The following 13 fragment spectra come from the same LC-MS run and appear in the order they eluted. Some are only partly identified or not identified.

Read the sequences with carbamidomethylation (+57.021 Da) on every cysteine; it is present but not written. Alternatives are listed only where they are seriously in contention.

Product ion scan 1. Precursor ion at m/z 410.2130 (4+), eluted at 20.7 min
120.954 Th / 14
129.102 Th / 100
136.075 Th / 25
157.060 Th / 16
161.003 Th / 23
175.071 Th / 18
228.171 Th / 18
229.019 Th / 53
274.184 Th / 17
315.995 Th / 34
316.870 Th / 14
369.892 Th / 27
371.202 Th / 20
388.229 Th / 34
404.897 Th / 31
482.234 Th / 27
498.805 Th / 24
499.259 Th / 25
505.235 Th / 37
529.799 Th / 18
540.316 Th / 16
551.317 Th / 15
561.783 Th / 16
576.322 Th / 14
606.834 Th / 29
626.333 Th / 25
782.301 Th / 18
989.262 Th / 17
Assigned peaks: [(274.184, "y2"), (388.229, "y3"), (228.171, "b2"), (505.235, "b9^2"), (561.783, "b10^2"), (371.202, "y3-NH3"), (499.259, "y4-NH3")]
Putative peptide: KVSGNQHEELQNVR
Estimated confidence: 0.90
Modified residues: none
Calculated monoisotopic mass: 1636.8281 Da
Bonds covered: 5 of 13
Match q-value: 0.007

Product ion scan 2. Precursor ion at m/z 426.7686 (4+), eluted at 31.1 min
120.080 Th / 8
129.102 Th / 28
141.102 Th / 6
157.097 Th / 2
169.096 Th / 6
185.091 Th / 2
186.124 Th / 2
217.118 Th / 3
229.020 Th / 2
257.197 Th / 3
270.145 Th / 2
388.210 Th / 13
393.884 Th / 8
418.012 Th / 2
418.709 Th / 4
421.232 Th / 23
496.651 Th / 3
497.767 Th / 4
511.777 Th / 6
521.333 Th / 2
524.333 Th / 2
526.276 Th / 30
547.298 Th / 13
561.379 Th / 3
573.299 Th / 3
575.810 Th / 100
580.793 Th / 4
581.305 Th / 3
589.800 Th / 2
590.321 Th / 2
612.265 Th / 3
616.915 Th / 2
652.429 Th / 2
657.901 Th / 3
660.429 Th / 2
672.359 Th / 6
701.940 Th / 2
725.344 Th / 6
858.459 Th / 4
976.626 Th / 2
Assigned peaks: [(217.118, "y2"), (257.197, "b2"), (129.102, "b2^2"), (616.915, "b11^2"), (660.429, "b12^2"), (496.651, "b14^3"), (270.145, "y3-H2O")]
Putative peptide: KKVAIIRTPPKSPATP
Estimated confidence: 0.90
Modified residues: none
Calculated monoisotopic mass: 1703.0458 Da
Bonds covered: 4 of 15
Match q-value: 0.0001

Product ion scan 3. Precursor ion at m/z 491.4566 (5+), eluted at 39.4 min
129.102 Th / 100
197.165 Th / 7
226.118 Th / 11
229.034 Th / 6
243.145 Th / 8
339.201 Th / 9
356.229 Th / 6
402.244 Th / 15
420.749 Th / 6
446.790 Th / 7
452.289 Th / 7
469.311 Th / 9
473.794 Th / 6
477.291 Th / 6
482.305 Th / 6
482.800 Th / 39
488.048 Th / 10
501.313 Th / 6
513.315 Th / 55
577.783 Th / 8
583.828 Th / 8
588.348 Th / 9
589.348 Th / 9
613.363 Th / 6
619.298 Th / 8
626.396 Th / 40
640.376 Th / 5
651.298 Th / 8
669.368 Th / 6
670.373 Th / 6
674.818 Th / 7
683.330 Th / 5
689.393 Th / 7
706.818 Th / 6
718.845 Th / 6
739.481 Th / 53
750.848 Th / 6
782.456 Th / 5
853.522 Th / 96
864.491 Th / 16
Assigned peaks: [(577.783, "y9^2"), (651.298, "y10^2"), (750.848, "y12^2"), (420.749, "b8^2"), (477.291, "b9^2"), (619.298, "y10-CH4SO^2"), (706.818, "y11-NH3^2"), (718.845, "y12-CH4SO^2"), (488.048, "precursor-NH3^5")]
Putative peptide: KGQLTKSPLAQM(ox)EEERREHVA
Estimated confidence: 0.60
Next best: none of these (0.40)
Likely interfering peptide: KAINQGGLTSVAVRG, charge 3, m/z 490.95; its peaks: y4 402.244, y5 501.313, y6 588.348, b7 669.368, y7 689.393, b8 782.456

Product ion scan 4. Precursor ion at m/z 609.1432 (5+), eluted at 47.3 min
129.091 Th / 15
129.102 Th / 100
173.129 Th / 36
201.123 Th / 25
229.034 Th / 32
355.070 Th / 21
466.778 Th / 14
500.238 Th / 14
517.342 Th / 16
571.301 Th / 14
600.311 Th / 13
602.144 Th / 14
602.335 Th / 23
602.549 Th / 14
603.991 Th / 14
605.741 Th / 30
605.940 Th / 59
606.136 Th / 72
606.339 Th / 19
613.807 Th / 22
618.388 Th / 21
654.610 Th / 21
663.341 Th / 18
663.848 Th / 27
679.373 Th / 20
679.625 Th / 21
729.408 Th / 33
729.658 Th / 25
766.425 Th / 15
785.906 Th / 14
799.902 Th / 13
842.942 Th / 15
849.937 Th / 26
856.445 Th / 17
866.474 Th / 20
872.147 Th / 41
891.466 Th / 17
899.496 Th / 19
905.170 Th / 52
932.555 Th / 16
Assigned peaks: [(517.342, "y4"), (618.388, "y5"), (932.555, "y8"), (466.778, "y8^2"), (872.147, "y22^3"), (905.170, "y23^3"), (605.741, "precursor-NH3^5"), (605.940, "precursor-NH3^5 M+1"), (606.136, "precursor-NH3^5 M+2"), (606.339, "precursor-NH3^5 M+3")]
Putative peptide: KSIVTLQRGSLNQVQRWDGKETTIKR
Estimated confidence: 0.60
Next best: none of these (0.40)

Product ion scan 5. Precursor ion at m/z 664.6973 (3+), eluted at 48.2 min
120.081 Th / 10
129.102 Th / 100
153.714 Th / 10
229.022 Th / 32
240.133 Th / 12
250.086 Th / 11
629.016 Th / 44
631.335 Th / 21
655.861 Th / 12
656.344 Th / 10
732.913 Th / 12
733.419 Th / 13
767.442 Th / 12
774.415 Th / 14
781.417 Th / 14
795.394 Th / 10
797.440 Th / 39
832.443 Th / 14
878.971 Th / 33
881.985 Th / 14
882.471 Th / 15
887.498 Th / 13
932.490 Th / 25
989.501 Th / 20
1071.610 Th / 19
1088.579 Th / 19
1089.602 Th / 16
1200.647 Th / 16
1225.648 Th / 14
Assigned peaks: [(250.086, "y2"), (989.501, "y8"), (1088.579, "y9"), (1225.648, "y10"), (832.443, "y14^2"), (881.985, "y15^2"), (932.490, "y16^2"), (767.442, "b7")]
Putative peptide: KTVSTLHHVLQRTIQCA
Estimated confidence: 0.90
Modified residues: only the fixed ones
Calculated monoisotopic mass: 1991.0735 Da
Bonds covered: 7 of 16
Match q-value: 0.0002

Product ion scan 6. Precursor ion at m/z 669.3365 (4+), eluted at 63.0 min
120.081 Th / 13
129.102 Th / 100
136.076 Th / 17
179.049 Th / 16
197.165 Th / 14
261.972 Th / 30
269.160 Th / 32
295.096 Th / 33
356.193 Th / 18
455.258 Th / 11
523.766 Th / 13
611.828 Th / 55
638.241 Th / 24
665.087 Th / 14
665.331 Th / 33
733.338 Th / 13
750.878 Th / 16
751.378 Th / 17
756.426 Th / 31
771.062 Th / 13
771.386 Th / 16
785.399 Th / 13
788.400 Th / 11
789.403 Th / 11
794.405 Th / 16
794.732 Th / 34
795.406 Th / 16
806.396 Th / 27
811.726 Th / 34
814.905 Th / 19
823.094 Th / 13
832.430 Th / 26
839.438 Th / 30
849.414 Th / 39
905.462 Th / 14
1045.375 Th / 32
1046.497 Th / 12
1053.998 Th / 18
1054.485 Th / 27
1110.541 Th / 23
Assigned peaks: [(269.160, "y2"), (356.193, "y3"), (455.258, "y4"), (611.828, "y12^2"), (750.878, "y14^2"), (814.905, "y16^2"), (811.726, "y23^3"), (849.414, "y24^3"), (523.766, "b9^2"), (1053.998, "b20^2"), (1110.541, "b21^2"), (806.396, "y16-NH3^2"), (665.087, "precursor-NH3^4"), (120.081, "Imm-F"), (136.076, "Imm-Y"), (751.378, "y14^2 M+1")]
Putative peptide: KIFRDGEEAGAYDGPRTADGIVSHL
Estimated confidence: 0.90
Modified residues: none
Calculated monoisotopic mass: 2673.3147 Da
Bonds covered: 9 of 24
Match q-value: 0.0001

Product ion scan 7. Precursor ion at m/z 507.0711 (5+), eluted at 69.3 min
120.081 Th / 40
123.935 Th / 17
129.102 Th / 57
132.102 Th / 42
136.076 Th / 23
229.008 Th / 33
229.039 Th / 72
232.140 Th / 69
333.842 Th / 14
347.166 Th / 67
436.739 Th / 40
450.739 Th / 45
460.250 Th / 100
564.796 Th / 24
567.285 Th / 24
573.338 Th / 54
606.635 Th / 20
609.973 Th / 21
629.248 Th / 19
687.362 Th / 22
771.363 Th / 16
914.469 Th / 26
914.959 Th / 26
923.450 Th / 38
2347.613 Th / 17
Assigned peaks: [(232.140, "y2"), (347.166, "y3"), (460.250, "y4"), (573.338, "y5"), (450.739, "b7^2"), (564.796, "b9^2"), (923.450, "b17^2"), (914.469, "b17-H2O^2"), (914.959, "b17-NH3^2")]
Putative peptide: KERVCNLIDSGTKEGASILLDGR
Estimated confidence: 0.90
Modified residues: only the fixed ones
Calculated monoisotopic mass: 2530.3173 Da
Bonds covered: 7 of 22
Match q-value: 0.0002

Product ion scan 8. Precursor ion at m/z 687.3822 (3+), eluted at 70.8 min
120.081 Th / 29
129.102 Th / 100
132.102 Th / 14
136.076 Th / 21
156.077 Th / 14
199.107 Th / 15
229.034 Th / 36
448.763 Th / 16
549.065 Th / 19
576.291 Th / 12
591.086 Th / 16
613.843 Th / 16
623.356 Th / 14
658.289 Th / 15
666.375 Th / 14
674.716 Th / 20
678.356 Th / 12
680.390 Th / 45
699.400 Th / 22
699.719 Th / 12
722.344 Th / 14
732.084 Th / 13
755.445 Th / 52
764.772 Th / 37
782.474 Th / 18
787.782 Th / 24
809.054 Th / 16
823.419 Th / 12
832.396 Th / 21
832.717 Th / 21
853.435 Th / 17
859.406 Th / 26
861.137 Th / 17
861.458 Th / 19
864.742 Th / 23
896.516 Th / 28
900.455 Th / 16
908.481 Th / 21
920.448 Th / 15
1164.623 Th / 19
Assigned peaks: [(132.102, "y1"), (853.435, "y8"), (1164.623, "y11"), (782.474, "b7"), (896.516, "b8"), (448.763, "b8^2"), (908.481, "b17^2"), (666.375, "b6-NH3")]
Putative peptide: KVRAPMVNPTLGVHEADLL
Estimated confidence: 0.90
Modified residues: none
Calculated monoisotopic mass: 2059.1248 Da
Bonds covered: 5 of 18
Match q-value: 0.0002

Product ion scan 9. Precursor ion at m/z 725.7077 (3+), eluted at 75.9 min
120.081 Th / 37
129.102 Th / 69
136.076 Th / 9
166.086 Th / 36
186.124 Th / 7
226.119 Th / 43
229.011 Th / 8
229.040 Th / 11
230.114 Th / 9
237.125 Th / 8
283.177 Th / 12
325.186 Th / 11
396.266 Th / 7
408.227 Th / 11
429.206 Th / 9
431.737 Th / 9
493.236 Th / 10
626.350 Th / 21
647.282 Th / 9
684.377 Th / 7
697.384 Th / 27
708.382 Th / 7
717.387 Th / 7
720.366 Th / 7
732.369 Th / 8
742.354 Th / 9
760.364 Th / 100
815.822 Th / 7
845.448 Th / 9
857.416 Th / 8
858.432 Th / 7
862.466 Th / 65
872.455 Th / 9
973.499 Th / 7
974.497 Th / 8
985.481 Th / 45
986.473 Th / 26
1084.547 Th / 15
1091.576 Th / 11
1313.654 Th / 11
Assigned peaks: [(166.086, "y1"), (237.125, "y2"), (708.382, "y6"), (862.466, "y8"), (431.737, "y8^2"), (1091.576, "y10"), (647.282, "b7"), (760.364, "b8"), (857.416, "b9"), (429.206, "b9^2"), (985.481, "b10"), (493.236, "b10^2"), (1084.547, "b11"), (1313.654, "b13"), (845.448, "y8-NH3"), (973.499, "y9-NH3"), (742.354, "b8-H2O"), (732.369, "a8"), (186.124, "internal GK"), (226.119, "internal PQ"), (230.114, "internal TQ"), (283.177, "internal PGK"), (325.186, "internal PQV"), (626.350, "internal PGKLTE"), (120.081, "Imm-F"), (974.497, "y9-NH3 M+1")]
Putative peptide: KMADSGGLPQVTQPGKLTEAF
Estimated confidence: 0.90
Modified residues: none
Calculated monoisotopic mass: 2174.1042 Da
Bonds covered: 9 of 20
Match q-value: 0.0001

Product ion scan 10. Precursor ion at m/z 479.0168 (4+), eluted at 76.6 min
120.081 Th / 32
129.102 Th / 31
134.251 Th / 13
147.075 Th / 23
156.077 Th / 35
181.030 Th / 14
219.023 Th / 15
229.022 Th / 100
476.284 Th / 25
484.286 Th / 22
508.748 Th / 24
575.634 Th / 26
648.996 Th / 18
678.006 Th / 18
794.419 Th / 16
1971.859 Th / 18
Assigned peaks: [(156.077, "y1"), (484.286, "y4"), (476.284, "b4"), (120.081, "Imm-F")]
Putative peptide: KISFLENNLEQLTKVH
Estimated confidence: 0.60
Next best: none of these (0.40)

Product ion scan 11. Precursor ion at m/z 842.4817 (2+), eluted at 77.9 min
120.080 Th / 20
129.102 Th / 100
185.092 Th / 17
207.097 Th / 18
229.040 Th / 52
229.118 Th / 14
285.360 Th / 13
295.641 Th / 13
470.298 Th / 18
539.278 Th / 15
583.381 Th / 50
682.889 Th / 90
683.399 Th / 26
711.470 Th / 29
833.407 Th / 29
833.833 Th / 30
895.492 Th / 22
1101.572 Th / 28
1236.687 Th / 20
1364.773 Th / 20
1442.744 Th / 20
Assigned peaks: [(207.097, "y2"), (1101.572, "y11"), (470.298, "b4"), (583.381, "b5"), (711.470, "b6"), (1364.773, "b13"), (682.889, "b13^2"), (539.278, "internal PGDLGV")]
Putative peptide: KIEVIKPGDLGVDLTS
Estimated confidence: 0.90
Modified residues: none
Calculated monoisotopic mass: 1682.9455 Da
Bonds covered: 5 of 15
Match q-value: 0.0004

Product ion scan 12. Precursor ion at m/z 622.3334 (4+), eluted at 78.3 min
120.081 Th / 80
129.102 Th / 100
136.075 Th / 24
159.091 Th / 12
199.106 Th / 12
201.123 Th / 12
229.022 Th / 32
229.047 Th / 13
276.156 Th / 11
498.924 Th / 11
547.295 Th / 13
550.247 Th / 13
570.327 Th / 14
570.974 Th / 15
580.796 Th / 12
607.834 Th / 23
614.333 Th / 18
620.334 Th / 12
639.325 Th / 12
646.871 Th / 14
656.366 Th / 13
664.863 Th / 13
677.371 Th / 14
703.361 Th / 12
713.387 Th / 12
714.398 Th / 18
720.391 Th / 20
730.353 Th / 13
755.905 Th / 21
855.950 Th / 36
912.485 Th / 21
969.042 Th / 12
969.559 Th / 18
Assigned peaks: [(550.247, "y5"), (607.834, "b11^2"), (656.366, "b12^2"), (720.391, "b13^2"), (755.905, "b14^2"), (547.295, "b15^3"), (855.950, "b16^2"), (570.974, "b16^3"), (912.485, "b17^2"), (969.042, "b18^2"), (136.075, "Imm-Y")]
Putative peptide: KIRGQEKGPGYPQAEALLAEAM(ox)L
Estimated confidence: 0.90
Modified residues: oxidation on M22
Calculated monoisotopic mass: 2485.2999 Da
Bonds covered: 8 of 22
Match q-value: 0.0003

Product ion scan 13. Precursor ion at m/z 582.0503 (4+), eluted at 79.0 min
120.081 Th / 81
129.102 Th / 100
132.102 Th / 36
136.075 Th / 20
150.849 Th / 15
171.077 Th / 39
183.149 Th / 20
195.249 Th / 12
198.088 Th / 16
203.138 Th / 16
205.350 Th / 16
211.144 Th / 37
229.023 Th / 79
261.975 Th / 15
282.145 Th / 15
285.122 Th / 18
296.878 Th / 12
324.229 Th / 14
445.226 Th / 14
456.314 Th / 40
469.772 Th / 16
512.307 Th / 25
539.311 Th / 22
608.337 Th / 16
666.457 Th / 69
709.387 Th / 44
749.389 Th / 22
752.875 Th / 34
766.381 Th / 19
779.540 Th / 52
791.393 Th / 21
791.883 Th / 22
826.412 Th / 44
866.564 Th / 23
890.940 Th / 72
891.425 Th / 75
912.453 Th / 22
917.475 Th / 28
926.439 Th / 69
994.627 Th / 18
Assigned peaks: [(132.102, "y1"), (203.138, "y2"), (766.381, "b7"), (752.875, "b14^2"), (826.412, "b15^2"), (890.940, "b16^2"), (926.439, "b17^2"), (120.081, "Imm-F")]
Putative peptide: KHINDSAPEVRDAAFEALGTAL
Estimated confidence: 0.90
Modified residues: none
Calculated monoisotopic mass: 2324.1761 Da
Bonds covered: 7 of 21
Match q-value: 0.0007

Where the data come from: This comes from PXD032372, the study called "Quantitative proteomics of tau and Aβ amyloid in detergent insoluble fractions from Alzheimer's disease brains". Sampled organism(s): Homo sapiens. Conditions of this sample: material: frontal cortex; clinical group: Alzheimer's disease. The enzyme used for digestion was Lys-N. The instrument in this experiment was Orbitrap Eclipse; ions were fragmented by HCD.